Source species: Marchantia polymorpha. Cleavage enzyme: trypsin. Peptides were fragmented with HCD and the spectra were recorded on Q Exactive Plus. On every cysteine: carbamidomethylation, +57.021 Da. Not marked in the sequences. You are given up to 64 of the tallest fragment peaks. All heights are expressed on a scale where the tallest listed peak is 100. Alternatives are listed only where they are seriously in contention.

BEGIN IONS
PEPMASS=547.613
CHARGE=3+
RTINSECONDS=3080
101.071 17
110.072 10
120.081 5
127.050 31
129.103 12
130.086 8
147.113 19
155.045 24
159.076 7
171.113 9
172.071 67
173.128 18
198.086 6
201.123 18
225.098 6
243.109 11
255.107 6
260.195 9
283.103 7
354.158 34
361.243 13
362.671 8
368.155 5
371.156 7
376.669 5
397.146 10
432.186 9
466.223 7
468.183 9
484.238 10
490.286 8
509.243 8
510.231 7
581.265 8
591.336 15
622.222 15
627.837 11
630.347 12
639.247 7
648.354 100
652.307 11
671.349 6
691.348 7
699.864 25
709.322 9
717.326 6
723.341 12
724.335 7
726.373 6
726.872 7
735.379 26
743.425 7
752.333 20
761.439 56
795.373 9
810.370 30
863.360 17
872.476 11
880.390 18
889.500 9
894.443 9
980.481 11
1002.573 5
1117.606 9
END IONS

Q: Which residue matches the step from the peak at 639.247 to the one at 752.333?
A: Gap 113.086: leucine or isoleucine (L/I), residue mass 113.084.

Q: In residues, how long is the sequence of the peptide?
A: Length: 16 residues.

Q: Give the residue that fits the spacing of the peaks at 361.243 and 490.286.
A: Difference 129.043, in line with glutamate (E) (residue mass 129.043).

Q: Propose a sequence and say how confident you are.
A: GNAGSHDLQLGTETLK
ID confidence: 0.99

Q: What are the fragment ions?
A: 648.354 (y6), 172.071 (b2), 761.439 (y7), 735.379 (y14²⁺), 699.864 (y13²⁺), 155.045 (b2-NH3), 752.333 (b8), 147.113 (y1), 880.390 (b9), 101.071 (Imm-Q), 863.360 (b9-NH3), 591.336 (y5), 622.222 (b7-NH3), 361.243 (y3), 630.347 (y6-H2O), 129.103 (y1-H2O), 627.837 (y11²⁺), 872.476 (y8-NH3), 243.109 (b3), 397.146 (internal GSHD), 110.072 (Imm-H), 889.500 (y8), 171.113 (internal LG), 432.186 (b9-NH3²⁺), 260.195 (y2), 1117.606 (y10), 490.286 (y4), 130.086 (y1-NH3), 691.348 (y13-NH3²⁺), 639.247 (b7), 283.103 (b4-NH3), 743.425 (y7-H2O), 726.872 (y14-NH3²⁺), 159.076 (internal GT), 724.335 (a8), 726.373 (y14-H2O²⁺), 225.098 (b3-H2O), 671.349 (y12²⁺), 368.155 (b8-NH3²⁺), 376.669 (b8²⁺), 1002.573 (y9)

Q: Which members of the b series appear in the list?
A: b2, b3, b7, b8 and b9.

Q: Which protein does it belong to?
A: Phosphoribulokinase/uridine kinase domain-containing protein (Mp_5g22480, A0AAF6BL48), residues 235 to 250.

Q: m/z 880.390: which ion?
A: At m/z 880.390 the ion is b9, which denotes the first 9 residues (GNAGSHDLQ), charge 1+.

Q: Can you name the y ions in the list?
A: y1, y2, y3, y4, y5, y6, y7, y8, y9, y10, y11, y12, y13 and y14.